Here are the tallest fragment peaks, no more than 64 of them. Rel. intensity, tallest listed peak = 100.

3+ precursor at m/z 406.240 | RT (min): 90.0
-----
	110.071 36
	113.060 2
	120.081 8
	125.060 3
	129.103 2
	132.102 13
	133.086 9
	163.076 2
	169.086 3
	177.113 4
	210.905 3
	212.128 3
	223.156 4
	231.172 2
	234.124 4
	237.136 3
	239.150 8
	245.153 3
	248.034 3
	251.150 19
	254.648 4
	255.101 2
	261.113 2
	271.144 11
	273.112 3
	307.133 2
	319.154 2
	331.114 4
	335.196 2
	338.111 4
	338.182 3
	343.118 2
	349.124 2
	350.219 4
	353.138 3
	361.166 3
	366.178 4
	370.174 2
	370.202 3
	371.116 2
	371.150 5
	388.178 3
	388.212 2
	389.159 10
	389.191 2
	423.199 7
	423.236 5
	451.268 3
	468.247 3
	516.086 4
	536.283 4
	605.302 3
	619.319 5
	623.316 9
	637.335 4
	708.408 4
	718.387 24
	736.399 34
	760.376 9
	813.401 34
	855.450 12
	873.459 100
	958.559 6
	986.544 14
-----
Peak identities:
110.071  immonium H
132.102  y1
223.156  a2
231.172  y2
237.136  int(VH)
251.150  b2
338.182  a3
350.219  int(VHL)
366.178  b3
423.199  b4
451.268  int(LTVH)
536.283  b5
619.319  b6-18
637.335  b6
708.408  a7
718.387  b7-18
736.399  b7
855.450  b8-18
873.459  b8
986.544  b9
Shortlist:
1) IHDGLTVHLVI, near certain
Calculated monoisotopic mass: 1215.6976 Da
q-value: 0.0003
Measured neutral mass: 1215.698 Da
Order not shown by the fragments: I1-H2

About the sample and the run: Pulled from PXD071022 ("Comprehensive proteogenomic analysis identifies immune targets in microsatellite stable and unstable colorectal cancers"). The sample under study is from Homo sapiens. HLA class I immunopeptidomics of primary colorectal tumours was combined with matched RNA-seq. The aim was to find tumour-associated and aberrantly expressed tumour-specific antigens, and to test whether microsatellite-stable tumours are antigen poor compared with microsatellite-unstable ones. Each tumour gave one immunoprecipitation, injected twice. Conditions of this sample: material: primary tumor tissue (colon); clinical group: colorectal adenocarcinoma; extract: HLA class I peptides (W6/32 immunoprecipitation). Sample preparation did not include digestion with a protease. Acquisition was done on Orbitrap Ascend.